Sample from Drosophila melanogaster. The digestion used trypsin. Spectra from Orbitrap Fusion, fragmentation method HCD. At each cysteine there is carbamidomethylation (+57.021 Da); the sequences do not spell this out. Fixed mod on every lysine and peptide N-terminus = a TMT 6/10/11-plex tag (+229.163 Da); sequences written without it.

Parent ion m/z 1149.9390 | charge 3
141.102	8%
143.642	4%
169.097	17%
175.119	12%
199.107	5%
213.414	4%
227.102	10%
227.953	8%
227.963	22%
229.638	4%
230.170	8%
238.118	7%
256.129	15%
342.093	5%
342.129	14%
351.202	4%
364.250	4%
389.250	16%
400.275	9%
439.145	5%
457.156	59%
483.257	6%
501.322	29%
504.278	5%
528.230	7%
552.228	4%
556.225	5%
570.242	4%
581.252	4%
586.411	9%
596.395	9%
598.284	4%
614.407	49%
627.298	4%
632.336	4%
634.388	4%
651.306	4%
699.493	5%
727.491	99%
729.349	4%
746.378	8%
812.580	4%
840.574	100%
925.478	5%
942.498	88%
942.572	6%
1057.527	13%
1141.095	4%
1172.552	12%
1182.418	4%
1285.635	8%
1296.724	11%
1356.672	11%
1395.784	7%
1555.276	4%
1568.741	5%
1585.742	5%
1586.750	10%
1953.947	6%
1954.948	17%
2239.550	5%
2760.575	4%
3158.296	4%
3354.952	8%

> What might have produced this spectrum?
AVTILLPEDDVVPASLNDALDDPVNQDTIR
Match probability: 99%

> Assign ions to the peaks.
b6 840.57; b5 727.49; y8 942.50; int(PEDD) 457.16; b4 614.41; b3 501.32; int(PA) 169.10; y3 389.25; int(PAS) 256.13; int(PED) 342.13; y9 1057.53; y10 1172.55; y1 175.12; y12 1356.67; b10 1296.72; int(PE) 227.10; y14 M+1 1586.75; b4-H2O 596.40; b2 400.28; a4 586.41; y11 1285.64; int(PA-CO) 141.10; y6 746.38; whole tag 230.17; b11 1395.78; int(PAS-H2O) 238.12; int(PASLN) 483.26; y18 1953.95; y14 1585.74; int(PEDDV) 556.23; a5 699.49; y4 504.28; y8-NH3 925.48; int(PE-CO) 199.11; y5 632.34; y6-NH3 729.35; int(PASLND) 598.28; a6 812.58

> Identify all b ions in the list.
b2, b3, b4, b5, b6, b10 and b11.

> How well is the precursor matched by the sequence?
The calculated value is m/z 1149.9401, and the resulting error is -0.9 ppm.

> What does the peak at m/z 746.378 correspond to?
m/z 746.378, ion y6, the last 6 residues (NQDTIR), charge 1+.

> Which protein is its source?
Dynein heavy chain, cytoplasmic (Dhc64C, P37276), residues 33 to 62.